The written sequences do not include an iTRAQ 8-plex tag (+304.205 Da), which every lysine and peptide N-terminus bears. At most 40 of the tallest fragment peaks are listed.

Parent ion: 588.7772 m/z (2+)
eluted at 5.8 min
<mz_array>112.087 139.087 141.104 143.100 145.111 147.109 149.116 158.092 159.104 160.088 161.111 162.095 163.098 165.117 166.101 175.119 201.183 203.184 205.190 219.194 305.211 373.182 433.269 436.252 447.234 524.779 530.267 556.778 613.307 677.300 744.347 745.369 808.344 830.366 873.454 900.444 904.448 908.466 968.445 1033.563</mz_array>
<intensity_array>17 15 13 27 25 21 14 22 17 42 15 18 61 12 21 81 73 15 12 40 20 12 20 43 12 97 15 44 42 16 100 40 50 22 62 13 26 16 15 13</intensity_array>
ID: MM(+15.99)M(+15.99)QSGR
Estimated confidence: 85%
Competing matches: none found
Mods: oxidation on M2 and oxidation on M3
Calculated mass: 1175.5404 Da
Precursor mass error: -0.5 ppm
Matched intensity: 22%
Backbone bonds with an ion: 3 of 6
Measured neutral mass: 1175.540 Da
Marked peaks: 175.119 y1 | 447.234 y4 | 436.252 b1 | 158.092 y1-NH3 | 530.267 y5-CH4SO | 677.300 y6-CH4SO | 556.778 parent-CH4SO^2 | 112.087 imm R-NH3 | 305.211 tag ion

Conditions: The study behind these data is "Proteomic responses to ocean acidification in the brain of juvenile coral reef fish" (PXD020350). The sample analysed here came from Acanthochromis polyacanthus. Experimental condition: material: whole brain; time: juvenile, 5 weeks old; extract: protein, tryptic peptides, SCX fractionated; mixed channels: control and elevated CO2 (short-term, long-term, inter-generational) for sensitive and tolerant parental phenotypes. Digested with trypsin. The experiment used Q Exactive HF as its mass spectrometer.